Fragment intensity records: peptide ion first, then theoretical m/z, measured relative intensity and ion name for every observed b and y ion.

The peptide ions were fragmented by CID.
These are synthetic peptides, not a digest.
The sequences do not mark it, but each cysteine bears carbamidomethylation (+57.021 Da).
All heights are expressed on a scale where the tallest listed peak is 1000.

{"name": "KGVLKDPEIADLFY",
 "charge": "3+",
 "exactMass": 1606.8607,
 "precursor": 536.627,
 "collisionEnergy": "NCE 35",
 "mz": [182.081, 186.124, 285.192, 321.203, 329.150, 398.276, 434.250, 442.234, 490.792, 526.311, 526.371, 557.261, 583.824, 628.298, 640.366, 662.345, 711.879, 713.901, 738.451, 740.390, 741.382, 867.493, 967.477, 980.578, 1051.615, 1166.642],
 "intensity": [74, 1, 1, 1, 15, 5, 1, 1, 2, 2, 2, 1, 4, 1, 65, 1, 1, 1000, 1, 1, 1, 1, 1, 1, 1, 1],
 "annotation": ["y1", "b2", "b3", "b6²⁺", "y2", "b4", "b8²⁺", "y3", "b9²⁺", "b10²⁺", "b5", "y4", "b11²⁺", "y5", "b12²⁺", "y11²⁺", "y12²⁺", "b13²⁺", "b7", "y13²⁺", "y6", "b8", "y8", "b9", "b10", "b11"]}

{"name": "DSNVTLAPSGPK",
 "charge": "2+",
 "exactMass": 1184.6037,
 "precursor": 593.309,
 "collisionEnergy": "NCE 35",
 "mz": [203.066, 244.166, 301.187, 317.109, 335.200, 388.219, 416.178, 435.258, 485.272, 492.280, 517.225, 535.796, 556.309, 630.309, 669.393, 701.346, 770.441, 798.399, 869.509, 885.431, 942.453, 983.552, 1039.505, 1070.584],
 "intensity": [11, 4, 11, 119, 2, 175, 374, 3, 371, 98, 119, 16, 531, 182, 280, 207, 1000, 8, 56, 6, 5, 17, 5, 1],
 "annotation": ["b2", "y2", "y3", "b3", "y7²⁺", "y4", "b4", "y9²⁺", "y5", "y10²⁺", "b5", "y11²⁺", "y6", "b6", "y7", "b7", "y8", "b8", "y9", "b9", "b10", "y10", "b11", "y11"]}

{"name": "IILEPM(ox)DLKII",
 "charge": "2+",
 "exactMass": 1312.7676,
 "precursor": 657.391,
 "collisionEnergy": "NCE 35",
 "mz": [227.175, 245.186, 340.259, 373.281, 374.717, 423.244, 469.302, 486.365, 535.302, 544.307, 566.355, 591.844, 600.849, 601.392, 713.390, 748.427, 828.417, 845.480, 941.501, 974.523, 1069.596, 1087.607, 1182.680, 1200.691],
 "intensity": [290, 218, 137, 224, 2, 226, 322, 110, 271, 353, 11, 990, 247, 109, 48, 10, 99, 1000, 294, 294, 503, 552, 79, 22],
 "annotation": ["b2", "y2", "b3", "y3", "y6²⁺", "y7²⁺", "b4", "y4", "b9²⁺", "y9²⁺", "b5", "b10²⁺", "y10²⁺", "y5", "b6", "y6", "b7", "y7", "b8", "y8", "b9", "y9", "b10", "y10"]}